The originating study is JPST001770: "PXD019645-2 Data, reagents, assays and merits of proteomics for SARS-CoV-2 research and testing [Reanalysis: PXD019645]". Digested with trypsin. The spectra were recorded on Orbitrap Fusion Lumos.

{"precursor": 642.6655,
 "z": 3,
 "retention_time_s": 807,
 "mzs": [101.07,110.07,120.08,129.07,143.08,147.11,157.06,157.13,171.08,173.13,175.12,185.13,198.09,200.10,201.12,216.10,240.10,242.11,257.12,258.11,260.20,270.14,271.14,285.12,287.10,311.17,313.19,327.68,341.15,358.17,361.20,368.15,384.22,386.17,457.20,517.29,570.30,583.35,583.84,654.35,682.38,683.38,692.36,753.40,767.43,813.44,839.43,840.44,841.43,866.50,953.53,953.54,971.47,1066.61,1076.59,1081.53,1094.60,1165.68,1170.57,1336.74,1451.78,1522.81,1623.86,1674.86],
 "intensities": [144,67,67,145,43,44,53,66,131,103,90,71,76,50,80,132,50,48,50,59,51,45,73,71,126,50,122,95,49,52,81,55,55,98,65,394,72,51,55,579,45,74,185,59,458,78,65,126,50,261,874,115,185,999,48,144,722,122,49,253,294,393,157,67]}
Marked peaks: 175.12 [y1] | 361.20 [y2] | 517.29 [y4] | 654.35 [y5] | 327.68 [y5²⁺] | 767.43 [y6] | 384.22 [y6²⁺] | 866.50 [y7] | 953.53 [y8] | 1066.61 [y9] | 1165.68 [y10] | 583.35 [y10²⁺] | 1336.74 [y12] | 1451.78 [y13] | 1522.81 [y14] | 1623.86 [y15] | 129.07 [b2] | 216.10 [b3] | 753.40 [y14-NH3²⁺] | 198.09 [b3-H2O] | 285.12 [b4-H2O] | 386.17 [b5-H2O] | 457.20 [b6-H2O] | 101.07 [a2] | 173.13 [int. LS-CO] | 201.12 [int. LS] | 287.10 [int. DGN] | 110.07 [imm(H)]
Suggested sequence: AGSSTADGNVLSVLHGVWR, 99%
Modified residues: none | Chemical formula: C83H132N26O27 | Calculated monoisotopic mass: 1924.9755 Da | Precursor mass error: -0.4 ppm | Explained intensity: 66% | Cleavages seen: 15 of 18 | Neutral mass: 1924.975 Da | Order taken from the database: A1-G2, G8-N9, G16-V17